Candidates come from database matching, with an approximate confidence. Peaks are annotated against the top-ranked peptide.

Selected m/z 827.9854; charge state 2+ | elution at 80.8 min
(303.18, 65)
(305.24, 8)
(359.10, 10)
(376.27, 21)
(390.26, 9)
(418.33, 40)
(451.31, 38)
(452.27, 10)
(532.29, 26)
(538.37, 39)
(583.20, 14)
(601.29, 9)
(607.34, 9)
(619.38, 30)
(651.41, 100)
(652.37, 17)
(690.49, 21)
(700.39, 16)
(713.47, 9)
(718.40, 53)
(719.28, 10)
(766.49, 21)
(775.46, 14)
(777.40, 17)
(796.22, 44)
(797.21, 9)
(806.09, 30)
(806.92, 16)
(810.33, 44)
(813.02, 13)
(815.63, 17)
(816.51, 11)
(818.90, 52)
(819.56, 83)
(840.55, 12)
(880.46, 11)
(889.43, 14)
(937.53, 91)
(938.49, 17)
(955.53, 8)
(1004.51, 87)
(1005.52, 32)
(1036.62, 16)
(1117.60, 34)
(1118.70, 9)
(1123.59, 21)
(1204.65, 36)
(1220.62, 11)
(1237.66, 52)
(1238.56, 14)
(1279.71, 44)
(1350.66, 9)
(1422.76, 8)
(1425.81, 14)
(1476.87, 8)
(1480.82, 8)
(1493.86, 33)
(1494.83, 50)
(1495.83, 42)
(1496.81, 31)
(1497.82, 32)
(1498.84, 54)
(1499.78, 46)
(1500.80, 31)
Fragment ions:
- 451.31: y1 +K[+304.2071]
- 538.37: y2 +S
- 651.41: y3 +L
- 766.49: y4 +D
- 880.46: y5 +N
- 937.53: y6 +G
- 1036.62: y7 +V
- 1123.59: y8 +S
- 1237.66: y9 +N
- 418.33: b1 +[+304.2071]-L
- 532.29: b2 +N
- 619.38: b3 +S
- 718.40: b4 +V
- 775.46: b5 +G
- 889.43: b6 +N
- 1004.51: b7 +D
- 1117.60: b8 +L
- 1204.65: b9 +S
- 1220.62: y9-NH3
- 601.29: b3-H2O
- 700.39: b4-H2O
- 390.26: a1
- 690.49: a4
- 818.90: p-H2O++
- 452.27: y1 13C
- 652.37: y3 13C
- 719.28: b4 13C
- 938.49: y6 13C
- 1005.52: b7 13C
- 1118.70: b8 13C
- 1238.56: y9 13C
Candidate sequences:
#1 [+304.2071]-LNSVGNDLSK[+304.2071] (confidence 99%)
PTMs: a TMTpro tag on the N-terminus and a TMTpro tag on K10; Formula: C59[13C]14H125N15[15N]4O23; Calculated mass: 1653.9547 Da; Precursor mass error: +0.9 ppm; Share of listed intensity explained: 53%; Cleavages seen: 9 of 9; Protein match: Integrin beta (Itgb8, A0ABK0L719); Species: Rattus norvegicus; Precursor neutral mass: 1653.956 Da; Order taken from the database: none

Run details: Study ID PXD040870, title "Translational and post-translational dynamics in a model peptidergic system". organism=Rattus norvegicus. Proteome and phosphoproteome of rat supraoptic nucleus (neuronal cell bodies) and neurointermediate lobe (axonal terminals) were compared between control rats and rats water-deprived for 48 hours. Samples were TMTpro 16-plex labelled, pooled and fractionated by high pH reversed-phase chromatography before LC-MS/MS. Digestion was done with trypsin. Instrument: Orbitrap Fusion Lumos; fragmentation: CID. Fragment tolerance: 0.5 m/z.